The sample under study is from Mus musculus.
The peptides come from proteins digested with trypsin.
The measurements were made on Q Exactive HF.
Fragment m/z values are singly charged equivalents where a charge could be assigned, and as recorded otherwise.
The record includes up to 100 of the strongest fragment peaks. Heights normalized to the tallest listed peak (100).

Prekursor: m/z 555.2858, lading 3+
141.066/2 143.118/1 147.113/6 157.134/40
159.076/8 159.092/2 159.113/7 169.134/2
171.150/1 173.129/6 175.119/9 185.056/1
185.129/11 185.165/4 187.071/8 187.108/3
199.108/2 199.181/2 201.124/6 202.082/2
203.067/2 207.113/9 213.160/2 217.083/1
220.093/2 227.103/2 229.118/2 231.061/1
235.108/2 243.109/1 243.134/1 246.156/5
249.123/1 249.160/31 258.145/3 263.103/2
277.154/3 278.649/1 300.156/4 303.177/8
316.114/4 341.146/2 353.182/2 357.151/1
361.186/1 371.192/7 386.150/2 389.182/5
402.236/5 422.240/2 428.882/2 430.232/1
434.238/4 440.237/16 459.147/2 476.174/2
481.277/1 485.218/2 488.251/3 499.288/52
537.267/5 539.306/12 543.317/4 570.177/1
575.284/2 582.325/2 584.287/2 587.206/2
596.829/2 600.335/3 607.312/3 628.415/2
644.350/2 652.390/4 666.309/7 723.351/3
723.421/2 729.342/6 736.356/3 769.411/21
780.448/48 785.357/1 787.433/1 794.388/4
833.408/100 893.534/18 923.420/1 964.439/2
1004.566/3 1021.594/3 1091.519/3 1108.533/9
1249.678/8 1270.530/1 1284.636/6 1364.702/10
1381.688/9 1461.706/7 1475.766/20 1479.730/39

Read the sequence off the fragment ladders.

Neutral mass 1662.836 Da (precursor m/z 555.2858, 3+).

Reading from the C-terminal end, the y series starts at water plus a proton (19.018):
y1 175.119: +156.101 = R
y2 303.177: +128.058 = Q
y3 440.237: +137.060 = H
y4 539.306: +99.069 = V
y5 652.390: +113.084 = L/I
y6 723.421: +71.031 = A
y7 780.448: +57.027 = G
y8 893.534: +113.086 = L/I
y9 1021.594: +128.060 = Q
y 1249.678: +228.084 = tentatively M + P, or N + N, order unknown
y 1364.702: +115.024 = D
y 1479.730: +115.028 = D
Subtract the last y ion from the whole peptide (MH+): 184.11 = tentatively A + L/I, order unknown

b ladder (N-terminus first), start = proton (1.007):
b2 185.129: +184.122 = tentatively A + L/I, order unknown
b3 300.156: +115.027 = D

From these steps alone: [184.122 Da]DD[228.084 Da]QLGALVHQR. Mass does not tell L from I, so L stands for either.

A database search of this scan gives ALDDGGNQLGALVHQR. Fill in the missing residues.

Gap 184.122 -> AL (184.121)
Gap 228.084 -> GGN (228.086)
Calculated mass 1662.844 Da; observed 1662.836 Da.

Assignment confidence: 99%
Assigned peaks:
y7: 780.448
a2: 157.134
y14: 1479.730
y8: 893.534
y3: 440.237
y4: 539.306
b2: 185.129
y13: 1364.702
b12-NH3: 1108.533
y1: 175.119
y12: 1249.678
y2: 303.177
y5: 652.390
b3: 300.156
y9: 1021.594
y9-NH3: 1004.566
y11++: 596.829
y6: 723.421
b10-H2O: 923.420
internal-GGNQ: 357.151